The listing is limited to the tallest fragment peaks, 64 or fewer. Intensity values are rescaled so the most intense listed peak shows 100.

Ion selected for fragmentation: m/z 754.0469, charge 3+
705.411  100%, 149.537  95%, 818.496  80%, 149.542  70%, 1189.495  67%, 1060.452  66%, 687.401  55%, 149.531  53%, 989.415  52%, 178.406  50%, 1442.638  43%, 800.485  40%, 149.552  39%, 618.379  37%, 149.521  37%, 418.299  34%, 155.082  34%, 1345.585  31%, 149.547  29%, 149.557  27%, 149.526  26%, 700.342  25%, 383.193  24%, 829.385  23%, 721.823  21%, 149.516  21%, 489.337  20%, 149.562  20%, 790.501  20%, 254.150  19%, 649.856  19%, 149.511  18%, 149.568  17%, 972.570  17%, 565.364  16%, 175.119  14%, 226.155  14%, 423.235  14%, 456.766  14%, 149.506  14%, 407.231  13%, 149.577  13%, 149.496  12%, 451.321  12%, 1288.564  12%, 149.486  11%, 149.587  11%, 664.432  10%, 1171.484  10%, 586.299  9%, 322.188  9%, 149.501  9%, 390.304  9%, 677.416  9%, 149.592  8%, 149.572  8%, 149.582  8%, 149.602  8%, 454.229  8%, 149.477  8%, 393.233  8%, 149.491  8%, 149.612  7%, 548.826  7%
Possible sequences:
  [TMTpro]-IAESLPGVEAC[Carbamidomethyl]ENYTFR (confidence 0.99)
Molecular formula: C93[13C]7H155N23[15N]2O32S | Monoisotopic mass: 2259.1166 Da | Precursor mass error: +1.0 ppm | Bond coverage: 16 of 16 | Order taken from the database: none
Peak identities:
155.082	internal-PG
175.119	y1
254.150	internal-PGV
322.188	y2
383.193	internal-PGVE
390.304	a1
418.299	b1
423.235	y3
454.229	internal-PGVEA
489.337	b2
586.299	y4
618.379	b3
677.416	a4
687.401	b4-H2O
700.342	y5
705.411	b4
721.823	y12^2+
790.501	a5
800.485	b5-H2O
818.496	b5
829.385	y6
972.570	b7
989.415	y7
1060.452	y8
1171.484	y9-H2O
1189.495	y9
1288.564	y10
1345.585	y11
1442.638	y12

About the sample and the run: The sample originates from Homo sapiens. Digestion of the proteins employed trypsin. Run on Orbitrap Fusion Lumos, fragmented with HCD.